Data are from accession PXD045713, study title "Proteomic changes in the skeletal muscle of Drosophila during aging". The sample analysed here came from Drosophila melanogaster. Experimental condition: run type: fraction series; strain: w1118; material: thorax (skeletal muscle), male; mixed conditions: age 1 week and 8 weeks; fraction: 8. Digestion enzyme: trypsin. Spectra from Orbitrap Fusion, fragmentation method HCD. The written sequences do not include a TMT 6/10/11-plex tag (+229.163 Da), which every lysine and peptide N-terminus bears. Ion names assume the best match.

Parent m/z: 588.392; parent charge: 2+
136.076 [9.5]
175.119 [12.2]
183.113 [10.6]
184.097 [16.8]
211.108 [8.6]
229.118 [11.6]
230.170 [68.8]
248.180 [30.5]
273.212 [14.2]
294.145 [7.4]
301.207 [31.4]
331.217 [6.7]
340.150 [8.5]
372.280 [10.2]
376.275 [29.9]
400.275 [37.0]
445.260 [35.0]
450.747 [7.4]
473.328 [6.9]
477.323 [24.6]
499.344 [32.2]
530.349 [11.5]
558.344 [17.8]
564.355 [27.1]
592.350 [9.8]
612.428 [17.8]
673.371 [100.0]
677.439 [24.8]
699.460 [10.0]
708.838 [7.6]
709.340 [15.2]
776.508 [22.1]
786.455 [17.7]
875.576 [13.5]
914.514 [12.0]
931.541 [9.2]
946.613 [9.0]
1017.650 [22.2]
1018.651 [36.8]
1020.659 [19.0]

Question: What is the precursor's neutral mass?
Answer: Taking the proton mass 1.00728 off the m/z and then multiplying by 2 gives 1174.769 Da.

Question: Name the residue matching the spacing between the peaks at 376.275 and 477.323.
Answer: That is a gap of 101.048, so it matches threonine (T) (residue mass 101.048).

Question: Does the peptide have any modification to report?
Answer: No modifications to list.

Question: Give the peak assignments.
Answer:
m/z 376.28: y1 +K
m/z 477.32: y2 +T
m/z 564.36: y3 +S
m/z 677.44: y4 +L
m/z 776.51: y5 +V
m/z 875.58: y6 +V
m/z 301.21: b1 +A
m/z 400.28: b2 +V
m/z 499.34: b3 +V
m/z 612.43: b4 +L
m/z 699.46: b5 +S
m/z 273.21: a1
m/z 372.28: a2
m/z 230.17: intact tag

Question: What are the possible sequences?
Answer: AVVLSTK
Certainty: almost certain, 99%
Other possibilities: none close

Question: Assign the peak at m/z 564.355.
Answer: For m/z 564.355, the assignment is y3: the last 3 residues (STK), charge 1+.

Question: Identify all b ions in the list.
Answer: b1, b2, b3, b4 and b5.

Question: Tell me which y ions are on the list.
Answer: y1, y2, y3, y4, y5 and y6.